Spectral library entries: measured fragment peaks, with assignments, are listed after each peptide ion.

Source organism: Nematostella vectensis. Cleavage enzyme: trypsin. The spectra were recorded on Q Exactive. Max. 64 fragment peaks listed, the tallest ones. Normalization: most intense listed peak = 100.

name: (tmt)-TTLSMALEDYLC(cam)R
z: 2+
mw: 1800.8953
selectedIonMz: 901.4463
mz_values: [1784.869, 1711.874, 1644.756, 1627.736, 1573.720, 1472.676, 1471.669, 1371.630, 1355.658, 1258.547, 1257.545, 1191.599, 1039.473, 1001.532, 947.531, 938.498, 904.518, 887.495, 879.930, 834.449, 817.526, 800.460, 763.412, 726.313, 718.458, 687.376, 647.421, 632.374, 629.410, 611.289, 560.389, 545.343, 517.348, 489.354, 473.323, 471.307, 448.227, 432.260, 431.202, 414.250, 404.265, 388.234, 376.271, 343.249, 335.145, 331.214, 318.119, 315.255, 303.219, 287.188, 230.167, 188.157, 176.157, 175.117, 158.090, 136.074, 133.041, 120.079, 116.069, 112.086, 110.070, 104.052, 102.054, 101.070]
intensity_values: [16, 6, 35, 7, 12, 19, 5, 13, 9, 22, 9, 20, 7, 10, 12, 5, 7, 6, 13, 35, 6, 15, 18, 13, 11, 22, 14, 23, 9, 81, 10, 19, 8, 16, 6, 10, 5, 27, 6, 5, 6, 7, 50, 13, 8, 30, 26, 7, 18, 10, 100, 17, 33, 47, 8, 30, 8, 9, 5, 9, 14, 6, 6, 7]
assignment: [null, null, null, null, null, null, "y12", null, null, null, "y10", "b9", "y8", null, "b7", null, null, null, null, "b6", null, null, "b5", "y5", null, null, null, "b4", null, "y4", null, "b3", "a3", null, null, null, "y3", "b2", "y3-17", "b2-18", "a2", null, null, null, "y2", "b1", "y2-17", null, "a1", null, "tag ion", null, null, "y1", "y1-17", "immonium Y", "immonium C(cam)", null, null, "immonium R-17", null, "immonium M", "immonium E", null]
Reliability: 0.99

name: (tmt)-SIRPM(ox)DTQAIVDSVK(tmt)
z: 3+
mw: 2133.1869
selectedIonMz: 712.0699
mz_values: [2090.186, 2070.187, 2052.175, 1977.058, 1913.061, 1895.045, 1595.851, 1572.816, 1508.820, 1457.791, 1358.725, 1330.728, 1294.726, 1266.733, 1245.641, 1228.617, 1217.646, 1189.696, 1181.643, 1174.604, 1164.618, 1153.648, 1146.610, 1110.606, 1088.645, 1082.612, 982.548, 965.522, 960.590, 956.534, 945.499, 889.552, 881.501, 873.515, 827.491, 809.520, 809.482, 783.501, 776.468, 724.373, 677.400, 655.442, 586.385, 569.359, 562.374, 558.390, 544.364, 475.342, 473.326, 430.284, 413.757, 402.290, 376.274, 317.201, 230.169, 219.146, 218.149, 188.159, 185.164, 185.128, 176.159, 110.071, 101.071, 100.087]
intensity_values: [10, 100, 4, 7, 28, 3, 5, 8, 24, 3, 11, 4, 27, 11, 22, 3, 7, 6, 41, 12, 4, 15, 3, 18, 3, 8, 4, 3, 5, 6, 13, 9, 39, 4, 14, 3, 4, 4, 35, 3, 39, 6, 7, 10, 55, 8, 4, 12, 3, 4, 4, 5, 44, 3, 35, 12, 3, 3, 4, 3, 7, 3, 4, 7]
assignment: [null, null, null, null, null, null, "b13-64", "b12", "b12-64", "b11", "b10", "a10", "b10-64", null, "b9", "b9-17", "a9", "y9", "b9-64", "b8", null, null, "a8", "b8-64", "y8", null, "b7-64", null, "y7", null, "b6", "y6", "b6-64", null, null, null, null, null, "y5", null, "y4", null, "b3", "b3-17", "y3", "a3", "y3-18", "y2", null, "b2", null, "a2", "y1", "b1", "tag ion", null, null, null, null, null, null, null, "immonium Q", null]
Reliability: 0.99

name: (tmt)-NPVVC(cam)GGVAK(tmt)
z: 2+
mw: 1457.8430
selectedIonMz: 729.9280
mz_values: [1407.699, 1301.717, 1300.720, 1229.683, 1115.640, 1100.504, 1083.579, 1079.658, 1037.636, 1018.590, 1012.539, 984.545, 958.511, 919.520, 913.474, 895.528, 856.456, 810.510, 803.441, 799.430, 721.413, 697.890, 692.411, 660.422, 639.400, 611.405, 603.401, 600.364, 600.027, 599.695, 582.347, 562.339, 558.325, 546.380, 534.344, 512.337, 447.311, 441.264, 433.295, 402.225, 376.274, 374.148, 344.212, 316.217, 307.105, 296.196, 284.088, 248.180, 242.112, 230.169, 197.128, 188.159, 176.159, 175.118, 171.076, 169.133, 168.065, 158.136, 155.081, 140.047, 138.055, 136.075, 133.043, 110.071]
intensity_values: [4, 60, 15, 13, 69, 5, 7, 35, 4, 7, 12, 4, 9, 35, 11, 7, 5, 5, 6, 10, 25, 4, 6, 27, 28, 6, 11, 5, 5, 3, 3, 3, 11, 5, 5, 15, 31, 16, 14, 5, 34, 4, 100, 29, 3, 5, 3, 11, 3, 98, 13, 10, 20, 4, 6, 10, 5, 4, 3, 16, 4, 3, 4, 7]
assignment: [null, null, null, null, "y9", null, "b9", null, null, "y8", "b8", "a8", null, "y7", "b7", null, "b6", null, null, "b5", "precursor-17(2+)", null, null, "y5", "b4", "a4", "y4", null, null, null, null, null, "y9(2+)", "y3", null, "a3", "y2", "b2", null, null, "y1", "internal VC(cam)GG", "b1", "a1", null, "internal PVV", null, null, null, "tag ion", "internal PV", null, null, null, null, "internal PV-28", null, null, null, null, null, null, "immonium C(cam)", null]
Reliability: 0.99

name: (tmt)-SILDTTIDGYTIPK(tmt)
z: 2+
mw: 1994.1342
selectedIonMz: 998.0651
mz_values: [1837.990, 1566.851, 1523.807, 1522.807, 1504.790, 1452.762, 1409.718, 1391.707, 1365.696, 1337.742, 1308.675, 1280.672, 1145.613, 1088.591, 1022.557, 989.559, 976.553, 973.567, 955.557, 907.535, 860.482, 842.472, 832.488, 816.458, 759.437, 687.450, 687.346, 658.389, 586.406, 572.319, 543.364, 513.355, 489.356, 473.323, 472.322, 430.281, 419.152, 414.286, 412.273, 402.287, 376.271, 345.193, 343.250, 329.235, 317.198, 316.196, 307.102, 301.203, 289.204, 288.200, 273.209, 266.076, 248.178, 230.167, 188.157, 176.157, 175.117, 168.064, 158.134, 140.045, 136.074, 120.080, 110.070, 100.102]
intensity_values: [3, 2, 5, 2, 3, 2, 5, 4, 2, 2, 5, 3, 5, 15, 3, 7, 2, 4, 2, 10, 10, 7, 2, 2, 6, 4, 2, 30, 8, 2, 11, 3, 2, 100, 2, 18, 2, 3, 2, 7, 17, 2, 2, 2, 20, 5, 2, 4, 5, 2, 2, 2, 5, 59, 7, 9, 7, 3, 3, 7, 9, 6, 9, 2]
assignment: [null, null, null, "b12", "b12-18", "y11", "b11", "b11-18", null, "y10", "b10", "a10", "b9", "b8", "y7", null, null, "b7", "b7-18", "y6", "b6", "b6-18", "a6", null, "b5", "y4", null, "b4", "y3", null, "b3", null, null, "y2", null, "b2", null, null, "b2-18", "a2", "y1", null, null, null, "b1", null, null, null, "a1", null, null, null, null, "tag ion", null, null, null, null, null, null, "immonium Y", null, null, null]
Reliability: 0.99